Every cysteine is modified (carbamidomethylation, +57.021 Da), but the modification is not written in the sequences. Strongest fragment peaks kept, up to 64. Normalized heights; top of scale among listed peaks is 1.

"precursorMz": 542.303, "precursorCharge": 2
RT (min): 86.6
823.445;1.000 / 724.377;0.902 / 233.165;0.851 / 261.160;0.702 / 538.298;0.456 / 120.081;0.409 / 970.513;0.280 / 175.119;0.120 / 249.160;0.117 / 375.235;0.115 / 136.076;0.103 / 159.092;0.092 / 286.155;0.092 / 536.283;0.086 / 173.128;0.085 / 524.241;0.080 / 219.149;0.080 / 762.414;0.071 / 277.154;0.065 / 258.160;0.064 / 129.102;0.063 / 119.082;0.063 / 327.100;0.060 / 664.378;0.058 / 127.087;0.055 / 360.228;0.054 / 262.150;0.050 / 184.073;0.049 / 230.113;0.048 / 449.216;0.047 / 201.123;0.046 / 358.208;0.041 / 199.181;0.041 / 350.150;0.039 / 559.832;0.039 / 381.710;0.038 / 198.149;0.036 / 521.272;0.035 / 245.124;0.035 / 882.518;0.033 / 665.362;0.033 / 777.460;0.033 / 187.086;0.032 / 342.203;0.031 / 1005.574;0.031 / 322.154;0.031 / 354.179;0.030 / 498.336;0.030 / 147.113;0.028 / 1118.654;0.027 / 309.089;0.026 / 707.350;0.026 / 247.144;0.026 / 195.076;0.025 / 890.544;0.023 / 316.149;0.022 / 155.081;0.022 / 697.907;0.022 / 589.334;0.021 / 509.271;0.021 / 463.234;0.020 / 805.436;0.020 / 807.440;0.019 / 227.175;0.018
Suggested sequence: IFVWYLSR, 99%
Monoisotopic mass: 1082.5913 Da
Taxon: Phaffia rhodozyma
Fragment assignments: y1 175.12, y2 262.15, y3 375.24, y4 538.30, y5 724.38, y6 823.45, y7 970.51, b2 261.16, b3 360.23, y2-NH3 245.12, y3-NH3 358.21, y4-NH3 521.27, y5-NH3 707.35, y5-NH3++ 354.18, y6-H2O 805.44, a2 233.17, internal LS-CO 173.13, internal LS 201.12, internal FV-CO 219.15, internal FV 247.14, internal YL-CO 249.16, internal VW-CO 258.16, internal YL 277.15, internal VW 286.16, internal WY-CO 322.15, internal WY 350.15, internal VWY 449.22, internal WYL 463.23, imm F 120.08, imm Y 136.08, imm W 159.09

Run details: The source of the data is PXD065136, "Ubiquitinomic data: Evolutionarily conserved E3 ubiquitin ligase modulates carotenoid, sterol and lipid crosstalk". The material is from Phaffia rhodozyma. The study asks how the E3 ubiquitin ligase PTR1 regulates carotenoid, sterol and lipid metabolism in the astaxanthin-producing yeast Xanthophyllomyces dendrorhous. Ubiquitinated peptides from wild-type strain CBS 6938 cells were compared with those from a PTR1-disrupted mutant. Proteins were extracted from 12 h cultures in urea buffer, alkylated with iodoacetamide, digested with trypsin and desalted on C18. K-ε-GG peptides were enriched by antibody. Analysis used nanoLC C18 on a Q Exactive HF-X in positive mode, DDA top20 with HCD. Recorded for this sample: strain: CBS 6938; material: cells; time: 12 h culture; extract: K-ε-GG ubiquitin remnant peptide enrichment. Enzymatic digestion was performed using trypsin. Instrument = Q Exactive HF-X; fragmentation = HCD.